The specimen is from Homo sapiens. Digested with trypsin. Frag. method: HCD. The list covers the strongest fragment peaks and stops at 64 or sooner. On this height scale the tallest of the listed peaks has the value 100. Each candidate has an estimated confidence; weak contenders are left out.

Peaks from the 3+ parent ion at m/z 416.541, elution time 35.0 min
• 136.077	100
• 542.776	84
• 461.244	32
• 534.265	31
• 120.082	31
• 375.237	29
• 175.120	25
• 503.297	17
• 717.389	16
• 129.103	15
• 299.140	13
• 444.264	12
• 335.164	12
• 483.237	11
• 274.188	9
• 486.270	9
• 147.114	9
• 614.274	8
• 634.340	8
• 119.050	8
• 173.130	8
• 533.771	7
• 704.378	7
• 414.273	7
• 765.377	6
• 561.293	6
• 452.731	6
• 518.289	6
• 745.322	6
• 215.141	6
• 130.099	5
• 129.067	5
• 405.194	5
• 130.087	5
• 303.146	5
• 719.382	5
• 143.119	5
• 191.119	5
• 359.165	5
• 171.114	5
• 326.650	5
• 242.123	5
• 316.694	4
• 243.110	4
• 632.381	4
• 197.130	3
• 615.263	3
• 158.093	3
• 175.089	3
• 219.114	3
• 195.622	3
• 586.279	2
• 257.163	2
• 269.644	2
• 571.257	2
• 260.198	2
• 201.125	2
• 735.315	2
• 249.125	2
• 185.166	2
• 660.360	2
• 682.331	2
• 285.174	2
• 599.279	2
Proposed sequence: YYRMMQTVR (confidence 99%)
Mods: none
Monoisotopic mass: 1246.5951 Da
Explained intensity: 64%
Taxon: Homo sapiens
Explained peaks:
ion	m/z
immonium Y	136.077
y1-NH3	158.093
int TV-CO	173.130
y1	175.120
int TV	201.125
b3++	242.123
y2-NH3	257.163
y2	274.188
a2	299.140
y3	375.237
y7-NH3++	452.731
y7++	461.244
b3	483.237
y4-NH3	486.270
y4	503.297
y8-H2O++	533.771
y8-NH3++	534.265
y8++	542.776
b4	614.274
y5	634.340
b5	745.322
y6	765.377